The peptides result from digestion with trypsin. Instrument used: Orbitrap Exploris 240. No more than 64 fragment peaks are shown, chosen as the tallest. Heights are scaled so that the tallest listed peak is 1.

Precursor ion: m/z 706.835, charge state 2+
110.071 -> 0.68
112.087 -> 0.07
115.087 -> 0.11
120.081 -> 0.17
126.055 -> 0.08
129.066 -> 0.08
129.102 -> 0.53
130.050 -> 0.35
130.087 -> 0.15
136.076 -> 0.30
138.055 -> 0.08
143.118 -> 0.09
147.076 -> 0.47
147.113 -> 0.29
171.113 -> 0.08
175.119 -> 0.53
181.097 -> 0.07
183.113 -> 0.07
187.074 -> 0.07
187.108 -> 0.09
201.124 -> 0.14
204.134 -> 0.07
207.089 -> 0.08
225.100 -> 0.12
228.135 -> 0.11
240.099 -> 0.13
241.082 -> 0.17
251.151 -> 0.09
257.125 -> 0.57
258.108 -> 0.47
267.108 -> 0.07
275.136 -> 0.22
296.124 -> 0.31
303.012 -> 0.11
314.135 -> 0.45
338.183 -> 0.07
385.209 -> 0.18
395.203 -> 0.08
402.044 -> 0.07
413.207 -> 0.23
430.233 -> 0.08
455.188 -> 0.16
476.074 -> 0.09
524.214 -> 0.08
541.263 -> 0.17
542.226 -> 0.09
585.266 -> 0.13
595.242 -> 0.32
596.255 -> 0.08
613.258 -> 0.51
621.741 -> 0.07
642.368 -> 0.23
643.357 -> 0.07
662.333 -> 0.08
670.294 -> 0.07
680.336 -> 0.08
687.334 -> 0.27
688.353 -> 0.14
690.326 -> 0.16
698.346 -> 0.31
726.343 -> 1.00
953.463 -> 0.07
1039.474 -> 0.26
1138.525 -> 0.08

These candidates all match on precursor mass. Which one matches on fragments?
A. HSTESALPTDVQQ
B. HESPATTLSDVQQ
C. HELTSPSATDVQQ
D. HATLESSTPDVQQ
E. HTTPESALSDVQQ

A - HSTESALPTDVQQ.

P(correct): 99%
Explained peaks: [(110.071, "Imm-H"), (129.066, "y1-H2O"), (130.050, "y1-NH3"), (147.076, "y1"), (207.089, "b2-H2O"), (225.100, "b2"), (228.135, "int. VQ"), (257.125, "y2-H2O"), (258.108, "y2-NH3"), (275.136, "y2"), (296.124, "int. PTD-H2O"), (314.135, "int. PTD"), (413.207, "int. PTDV"), (455.188, "b4"), (524.214, "b5-H2O"), (541.263, "int. PTDVQ"), (542.226, "b5"), (585.266, "a6"), (595.242, "b6-H2O"), (613.258, "b6"), (670.294, "y6-NH3"), (687.334, "y6"), (698.346, "a7"), (726.343, "b7"), (1039.474, "b10"), (1138.525, "b11")]